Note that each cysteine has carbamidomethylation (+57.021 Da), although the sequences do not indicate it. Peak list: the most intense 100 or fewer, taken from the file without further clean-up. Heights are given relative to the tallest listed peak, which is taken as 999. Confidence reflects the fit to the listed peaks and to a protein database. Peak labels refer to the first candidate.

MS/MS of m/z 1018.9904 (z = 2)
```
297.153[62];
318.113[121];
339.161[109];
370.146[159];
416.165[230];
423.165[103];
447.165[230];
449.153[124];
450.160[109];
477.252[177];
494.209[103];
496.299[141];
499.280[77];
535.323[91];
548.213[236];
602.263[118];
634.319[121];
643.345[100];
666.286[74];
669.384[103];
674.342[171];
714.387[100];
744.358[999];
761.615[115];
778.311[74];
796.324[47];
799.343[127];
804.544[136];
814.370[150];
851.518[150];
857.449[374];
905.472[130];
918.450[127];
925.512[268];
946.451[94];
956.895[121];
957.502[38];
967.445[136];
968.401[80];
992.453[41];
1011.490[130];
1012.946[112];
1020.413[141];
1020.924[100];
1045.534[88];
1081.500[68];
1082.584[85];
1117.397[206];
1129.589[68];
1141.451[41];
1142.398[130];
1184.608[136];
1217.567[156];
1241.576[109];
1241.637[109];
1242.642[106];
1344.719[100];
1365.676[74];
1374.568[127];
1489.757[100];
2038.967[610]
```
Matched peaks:
318.113,b3
449.153,b4
548.213,b5
744.358,y8
778.311,b7-H2O
796.324,b7
857.449,y9
968.401,b9
1184.608,y12
1241.637,y13
1242.642,y13 isotope
1489.757,y15
Top hit: MADMVFTGDLVLAPSEGAGR
Confidence: low, 50%
Other possibilities: MADMVFTGDLVLAPAEGSGR [low, 40%]
The evidence is split between these peptides.

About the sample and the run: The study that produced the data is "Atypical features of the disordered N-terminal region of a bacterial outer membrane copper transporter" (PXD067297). Source organism: Caulobacter vibrioides NA1000. Recorded for this sample: strain: NA1000; medium: PYE. enzyme=trypsin. The instrument in this experiment was timsTOF Pro.